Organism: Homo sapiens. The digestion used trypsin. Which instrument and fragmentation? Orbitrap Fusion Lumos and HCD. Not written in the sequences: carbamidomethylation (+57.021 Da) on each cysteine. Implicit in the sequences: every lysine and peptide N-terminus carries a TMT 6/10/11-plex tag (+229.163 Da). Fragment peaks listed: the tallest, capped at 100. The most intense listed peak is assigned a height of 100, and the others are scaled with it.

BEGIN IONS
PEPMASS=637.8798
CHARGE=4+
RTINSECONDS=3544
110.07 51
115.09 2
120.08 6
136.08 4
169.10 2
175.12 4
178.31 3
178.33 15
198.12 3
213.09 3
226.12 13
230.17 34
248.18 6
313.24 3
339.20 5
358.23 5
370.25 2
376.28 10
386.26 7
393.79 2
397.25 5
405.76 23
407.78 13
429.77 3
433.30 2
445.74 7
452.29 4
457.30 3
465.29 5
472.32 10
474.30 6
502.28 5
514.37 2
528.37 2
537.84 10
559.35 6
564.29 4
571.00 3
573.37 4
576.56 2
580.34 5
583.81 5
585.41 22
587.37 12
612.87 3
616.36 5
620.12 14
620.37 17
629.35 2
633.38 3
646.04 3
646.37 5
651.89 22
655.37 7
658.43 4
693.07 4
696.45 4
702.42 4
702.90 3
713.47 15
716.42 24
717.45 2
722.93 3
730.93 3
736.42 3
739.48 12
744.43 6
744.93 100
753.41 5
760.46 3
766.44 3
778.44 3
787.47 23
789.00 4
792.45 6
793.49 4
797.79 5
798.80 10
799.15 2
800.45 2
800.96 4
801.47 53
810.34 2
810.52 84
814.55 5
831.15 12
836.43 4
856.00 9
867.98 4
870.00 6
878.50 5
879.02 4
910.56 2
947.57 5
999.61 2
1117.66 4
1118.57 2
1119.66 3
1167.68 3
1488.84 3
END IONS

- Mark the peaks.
  imm. H (110.07), imm. Y (136.08), int. PQ-CO (198.12), int. PQ (226.12), tag ion (230.17), int. PQI (339.20), b(1) (358.23), y(7)-NH3^2+ (397.25), y(7)^2+ (405.76), b(3)^2+ (407.78), int. PQII (452.29), b(2) (457.30), y(4) (472.32), b(5)^2+ (537.84), y(10)^2+ (559.35), b(11)^3+ (580.34), y(5) (585.41), b(6)^2+ (587.37), p-H2O^4+ (633.38), b(7)^2+ (651.89), b(13)^3+ (655.37), b(14)^3+ (693.07), y(6) (713.47), b(8)^2+ (716.42), int. VKPY (717.45), b(9)^2+ (744.93), y(7)-NH3 (793.49), b(10)^2+ (801.47), y(7) (810.52), b(3) (814.55), y(15)^2+ (867.98), b(11)^2+ (870.00), y(8) (947.57), b(9) (1488.84)

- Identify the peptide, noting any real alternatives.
  QVKPYVEEGLHPQIIIRA
Chance of being right: 0.99
Not ruled out: none close

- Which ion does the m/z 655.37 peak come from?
  You are looking at b(13)^3+ at m/z 655.37, which corresponds to the first 13 residues (QVKPYVEEGLHPQ), charge 3+.

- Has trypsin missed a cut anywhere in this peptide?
  1, located after R17.

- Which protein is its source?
  T-complex protein 1 subunit eta (CCT7, Q99832), residues 107 to 124.

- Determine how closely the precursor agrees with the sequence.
  Theory gives m/z 637.8808; the error is then -1.6 ppm.